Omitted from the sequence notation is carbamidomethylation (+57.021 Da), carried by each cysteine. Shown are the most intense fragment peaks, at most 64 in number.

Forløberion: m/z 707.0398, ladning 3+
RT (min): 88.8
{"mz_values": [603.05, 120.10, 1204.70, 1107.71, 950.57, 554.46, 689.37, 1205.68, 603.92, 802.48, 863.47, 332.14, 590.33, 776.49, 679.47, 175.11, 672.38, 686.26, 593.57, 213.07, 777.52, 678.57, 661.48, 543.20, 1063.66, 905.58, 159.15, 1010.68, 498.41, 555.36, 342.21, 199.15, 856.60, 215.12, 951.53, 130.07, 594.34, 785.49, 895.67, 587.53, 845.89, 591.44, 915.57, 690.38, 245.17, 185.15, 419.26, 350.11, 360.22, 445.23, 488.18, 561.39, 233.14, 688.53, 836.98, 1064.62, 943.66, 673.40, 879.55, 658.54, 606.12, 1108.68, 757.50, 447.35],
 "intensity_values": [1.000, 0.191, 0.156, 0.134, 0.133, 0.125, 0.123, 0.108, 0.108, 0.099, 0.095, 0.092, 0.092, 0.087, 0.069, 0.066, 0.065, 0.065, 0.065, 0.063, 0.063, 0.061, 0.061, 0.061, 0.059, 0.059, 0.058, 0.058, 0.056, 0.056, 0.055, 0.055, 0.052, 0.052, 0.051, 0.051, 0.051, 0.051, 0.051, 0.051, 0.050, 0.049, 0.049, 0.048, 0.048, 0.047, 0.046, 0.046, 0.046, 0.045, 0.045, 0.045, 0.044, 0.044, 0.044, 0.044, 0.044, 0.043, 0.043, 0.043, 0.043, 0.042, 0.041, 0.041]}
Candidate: LQSSSDALLPPFSSVASLSGR, 99%
Calculated monoisotopic mass: 2118.0957 Da; Mass error: +0.9 ppm; Explained intensity: 49%; Bond coverage: 7 of 20; Source protein: Uncharacterized protein (TGME49_271090, S8F1J0); Location: 91-111; Measured neutral mass: 2118.098 Da; Order not fixed by the main ion series: L1-L8, S14-G20
What each peak is: F immonium 120.10 | y1 175.11 | y2-NH3 215.12 | y11^2 554.46 | y6 or a6 590.33 | y12^2 603.05 | b7 or y7 689.37 | y8 776.49 | b8-NH3 785.49 | b8 802.48 | y9 863.47 | b9 915.57 | y10 1010.68 | y11 1107.71 | y11 13C 1108.68 | y12 1204.70 | y12 13C 1205.68

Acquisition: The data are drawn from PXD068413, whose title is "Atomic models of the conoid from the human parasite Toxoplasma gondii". This one is from Toxoplasma gondii. enzyme=trypsin. Mass spectrometer used: Orbitrap Eclipse. The fragment scans are low resolution (about ±0.5 m/z).